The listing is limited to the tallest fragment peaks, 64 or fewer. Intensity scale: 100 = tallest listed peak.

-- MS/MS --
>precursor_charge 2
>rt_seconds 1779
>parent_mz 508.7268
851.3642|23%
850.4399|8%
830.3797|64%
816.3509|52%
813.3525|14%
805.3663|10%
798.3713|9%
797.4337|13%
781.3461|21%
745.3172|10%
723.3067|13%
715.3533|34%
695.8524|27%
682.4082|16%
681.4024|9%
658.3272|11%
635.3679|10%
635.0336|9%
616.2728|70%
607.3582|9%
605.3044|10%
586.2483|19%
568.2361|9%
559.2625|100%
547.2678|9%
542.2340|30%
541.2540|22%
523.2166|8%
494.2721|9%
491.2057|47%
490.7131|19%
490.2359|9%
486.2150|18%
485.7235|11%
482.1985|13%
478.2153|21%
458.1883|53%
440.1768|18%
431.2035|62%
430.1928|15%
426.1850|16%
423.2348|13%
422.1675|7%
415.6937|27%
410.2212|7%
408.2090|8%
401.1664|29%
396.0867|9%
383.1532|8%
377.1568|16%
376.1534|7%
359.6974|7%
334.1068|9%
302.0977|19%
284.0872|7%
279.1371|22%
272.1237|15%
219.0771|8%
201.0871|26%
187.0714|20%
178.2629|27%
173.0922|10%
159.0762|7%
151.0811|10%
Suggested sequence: GEDGVQHQF
Estimated probability: 99%
Molecular formula: C43H61N13O16 | Calculated mass: 1015.4359 Da | Precursor mass error: +3.1 ppm | Explained intensity: 46% | Bonds covered: 7 of 8
Peaks accounted for: y3 at 431.2035, y4 at 559.2625, y5 at 658.3272, y6 at 715.3533, y7 at 830.3797, y7++ at 415.6937, b2 at 187.0714, b3 at 302.0977, b5 at 458.1883, b6 at 586.2483, b7 at 723.3067, b8 at 851.3642, b8++ at 426.1850, y4-H2O at 541.2540, y4-NH3 at 542.2340, y7-NH3 at 813.3525, b3-H2O at 284.0872, b5-H2O at 440.1768, b6-H2O at 568.2361, a2 at 159.0762, a5 at 430.1928
Likely also present: AEAEPEHSF (2+), giving b2 at 201.0871, b3 at 272.1237, b4 at 401.1664, y5 at 616.2728, y6 at 745.3172, y7 at 816.3509

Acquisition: The sample originates from Homo sapiens. Conditions of this sample: material: brain tumor tissue; clinical group: medulloblastoma; extract: HLA class I immunoprecipitation (W6/32). Which protease was used? None; the peptides were measured undigested. MS/MS on Orbitrap Fusion Lumos, fragmentation by CID.